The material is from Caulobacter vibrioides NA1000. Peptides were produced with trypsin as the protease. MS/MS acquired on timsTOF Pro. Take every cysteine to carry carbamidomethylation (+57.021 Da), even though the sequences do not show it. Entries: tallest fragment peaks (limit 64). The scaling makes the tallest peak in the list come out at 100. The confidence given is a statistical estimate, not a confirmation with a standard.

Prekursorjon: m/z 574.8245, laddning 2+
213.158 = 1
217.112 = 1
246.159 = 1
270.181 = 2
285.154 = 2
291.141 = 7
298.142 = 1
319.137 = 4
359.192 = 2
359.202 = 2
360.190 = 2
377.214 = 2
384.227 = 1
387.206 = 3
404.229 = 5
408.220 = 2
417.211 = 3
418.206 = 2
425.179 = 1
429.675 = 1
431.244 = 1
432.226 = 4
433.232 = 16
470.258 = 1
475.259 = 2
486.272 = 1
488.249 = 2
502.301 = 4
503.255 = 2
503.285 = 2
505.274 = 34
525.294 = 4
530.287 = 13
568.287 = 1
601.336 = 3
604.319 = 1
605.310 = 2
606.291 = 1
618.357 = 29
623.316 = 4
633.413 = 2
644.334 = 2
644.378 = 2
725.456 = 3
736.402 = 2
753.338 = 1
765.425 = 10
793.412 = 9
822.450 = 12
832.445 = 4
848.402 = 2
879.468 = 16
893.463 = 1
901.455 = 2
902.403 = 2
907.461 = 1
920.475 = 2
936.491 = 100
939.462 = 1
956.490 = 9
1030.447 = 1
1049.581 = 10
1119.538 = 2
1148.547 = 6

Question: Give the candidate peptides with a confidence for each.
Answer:
1. VLGGGFIAGTTR (confidence 0.99)

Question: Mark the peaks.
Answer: y10 936.491; y5 505.274; y6 618.357; y9 879.468; y8 822.450; y11 1049.581; y7 765.425; y11 2+ 525.294; y4-NH3 417.211; y6-NH3 601.336; y3 377.214; internal LGGG 285.154; y5-NH3 488.249; b3 270.181; b7 644.378; y3-H2O 359.202; y3-NH3 360.190; b5 384.227; b2 213.158

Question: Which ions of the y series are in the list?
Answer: y3, y5, y6, y7, y8, y9, y10 and y11.

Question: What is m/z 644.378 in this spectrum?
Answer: The ion observed at m/z 644.378 is b7. It represents the first 7 residues (VLGGGFI), charge 1+.